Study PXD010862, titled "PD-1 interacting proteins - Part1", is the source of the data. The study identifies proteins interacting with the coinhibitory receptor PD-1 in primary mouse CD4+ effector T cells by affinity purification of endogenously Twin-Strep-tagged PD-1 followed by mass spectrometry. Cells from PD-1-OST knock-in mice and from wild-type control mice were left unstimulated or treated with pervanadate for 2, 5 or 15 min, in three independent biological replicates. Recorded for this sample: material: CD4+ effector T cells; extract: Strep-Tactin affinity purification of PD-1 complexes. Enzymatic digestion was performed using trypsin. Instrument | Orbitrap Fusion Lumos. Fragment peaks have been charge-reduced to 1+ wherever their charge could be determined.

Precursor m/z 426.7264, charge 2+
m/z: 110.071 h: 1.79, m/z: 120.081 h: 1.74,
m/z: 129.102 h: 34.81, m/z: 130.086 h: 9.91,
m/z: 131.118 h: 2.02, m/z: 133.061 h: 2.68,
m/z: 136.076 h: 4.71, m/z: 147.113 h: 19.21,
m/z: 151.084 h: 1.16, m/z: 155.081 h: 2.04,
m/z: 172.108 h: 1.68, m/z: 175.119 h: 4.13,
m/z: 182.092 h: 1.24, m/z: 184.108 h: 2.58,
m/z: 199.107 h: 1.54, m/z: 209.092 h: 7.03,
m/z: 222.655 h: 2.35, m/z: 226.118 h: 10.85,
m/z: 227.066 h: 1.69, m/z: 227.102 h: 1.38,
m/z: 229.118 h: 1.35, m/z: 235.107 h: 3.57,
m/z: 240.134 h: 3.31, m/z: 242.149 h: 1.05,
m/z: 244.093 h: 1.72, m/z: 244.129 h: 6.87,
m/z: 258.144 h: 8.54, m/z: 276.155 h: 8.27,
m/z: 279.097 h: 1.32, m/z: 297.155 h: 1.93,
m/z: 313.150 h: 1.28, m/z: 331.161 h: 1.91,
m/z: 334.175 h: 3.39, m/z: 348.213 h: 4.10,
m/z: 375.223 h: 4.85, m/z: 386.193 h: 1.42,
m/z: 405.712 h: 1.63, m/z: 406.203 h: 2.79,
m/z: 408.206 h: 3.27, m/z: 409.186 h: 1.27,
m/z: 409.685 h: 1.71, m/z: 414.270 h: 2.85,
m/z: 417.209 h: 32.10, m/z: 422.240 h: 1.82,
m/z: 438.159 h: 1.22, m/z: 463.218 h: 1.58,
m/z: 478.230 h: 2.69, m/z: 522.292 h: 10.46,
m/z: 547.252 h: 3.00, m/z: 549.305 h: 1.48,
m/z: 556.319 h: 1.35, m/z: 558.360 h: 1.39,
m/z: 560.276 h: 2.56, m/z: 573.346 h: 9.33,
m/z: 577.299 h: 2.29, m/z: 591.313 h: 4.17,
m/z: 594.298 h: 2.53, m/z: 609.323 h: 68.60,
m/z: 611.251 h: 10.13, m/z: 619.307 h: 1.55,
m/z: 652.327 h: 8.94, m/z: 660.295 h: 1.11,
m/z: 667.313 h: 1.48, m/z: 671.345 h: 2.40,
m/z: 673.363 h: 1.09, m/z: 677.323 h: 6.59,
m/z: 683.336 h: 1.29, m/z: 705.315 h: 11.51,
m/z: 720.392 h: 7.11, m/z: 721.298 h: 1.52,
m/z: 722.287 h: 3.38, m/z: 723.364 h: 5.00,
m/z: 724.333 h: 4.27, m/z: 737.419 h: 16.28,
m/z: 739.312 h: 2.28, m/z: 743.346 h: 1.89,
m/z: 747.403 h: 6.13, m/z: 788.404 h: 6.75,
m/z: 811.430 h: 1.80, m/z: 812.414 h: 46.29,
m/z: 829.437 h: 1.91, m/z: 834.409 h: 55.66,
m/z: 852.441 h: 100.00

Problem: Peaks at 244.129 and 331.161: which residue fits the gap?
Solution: The observed gap, 87.032, agrees with the residue mass of serine (S), 87.032.

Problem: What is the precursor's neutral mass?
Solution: 851.438 Da, calculated as (m/z − 1.00728) × 2.

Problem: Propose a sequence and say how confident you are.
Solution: DKSFVEK
Conf.: 99%

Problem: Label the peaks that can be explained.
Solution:
| m/z | ion |
|---|---|
| 852.441 | precursor+ |
| 609.323 | y5+ |
| 129.102 | y1-H2O+ |
| 147.113 | y1+ |
| 737.419 | y6+ |
| 226.118 | b2-H2O+ |
| 522.292 | y4+ |
| 130.086 | y1-NH3+ |
| 258.144 | y2-H2O+ |
| 276.155 | y2+ |
| 720.392 | y6-NH3+ |
| 244.129 | b2+ |
| 375.223 | y3+ |
| 591.313 | y5-H2O+ |
| 334.175 | internal SFV |
| 478.230 | b4+ |
| 560.276 | b5-NH3+ |
| 577.299 | b5+ |
| 331.161 | b3+ |
| 120.081 | imm(F) |
| 463.218 | internal SFVE |
| 549.305 | a5+ |
| 227.102 | b2-NH3+ |
| 313.150 | b3-H2O+ |

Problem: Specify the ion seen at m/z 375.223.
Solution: At m/z 375.223 the ion is y3+, which denotes the last 3 residues (VEK), charge 1+.

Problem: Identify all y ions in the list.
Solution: y1, y2, y3, y4, y5 and y6.

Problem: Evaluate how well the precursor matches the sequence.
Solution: Using the theoretical m/z of 426.7267, one obtains an error of -0.7 ppm.

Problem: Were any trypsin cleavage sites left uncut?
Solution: 1 left uncut: after K2.